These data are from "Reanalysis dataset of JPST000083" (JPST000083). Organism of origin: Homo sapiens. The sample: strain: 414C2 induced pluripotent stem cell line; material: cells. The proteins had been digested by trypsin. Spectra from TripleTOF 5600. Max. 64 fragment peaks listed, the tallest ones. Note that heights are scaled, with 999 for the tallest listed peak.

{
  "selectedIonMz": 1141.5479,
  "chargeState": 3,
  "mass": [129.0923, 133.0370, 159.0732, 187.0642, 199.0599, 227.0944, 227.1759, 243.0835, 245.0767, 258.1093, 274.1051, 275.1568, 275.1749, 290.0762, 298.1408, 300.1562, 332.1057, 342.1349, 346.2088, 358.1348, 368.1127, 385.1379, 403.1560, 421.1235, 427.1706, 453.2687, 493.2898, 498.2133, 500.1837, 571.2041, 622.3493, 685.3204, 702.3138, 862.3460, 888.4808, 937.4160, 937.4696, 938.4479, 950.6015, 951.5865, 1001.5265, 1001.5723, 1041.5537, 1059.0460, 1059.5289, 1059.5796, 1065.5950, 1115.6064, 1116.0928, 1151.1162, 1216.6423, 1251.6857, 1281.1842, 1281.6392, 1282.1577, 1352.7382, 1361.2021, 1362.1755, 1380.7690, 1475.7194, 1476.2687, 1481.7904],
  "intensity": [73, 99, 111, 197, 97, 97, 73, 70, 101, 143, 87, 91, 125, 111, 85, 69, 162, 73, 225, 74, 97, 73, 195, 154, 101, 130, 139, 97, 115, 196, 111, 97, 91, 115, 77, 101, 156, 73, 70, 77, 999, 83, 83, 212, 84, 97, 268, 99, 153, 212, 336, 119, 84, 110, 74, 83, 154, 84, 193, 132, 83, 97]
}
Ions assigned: 258.1093 (b3); 275.1749 (y3); 300.1562 (internal ALD); 346.2088 (y4); 421.1235 (internal C[Carbamidomethyl]EM); 453.2687 (internal PELL); 571.2041 (b6-H2O); 937.4160 (y9); 1001.5265 (y18++)
Rank 1: GEASEDLC[Carbamidomethyl]EMALDPELLLLRDDGEEEFAGAK 0.60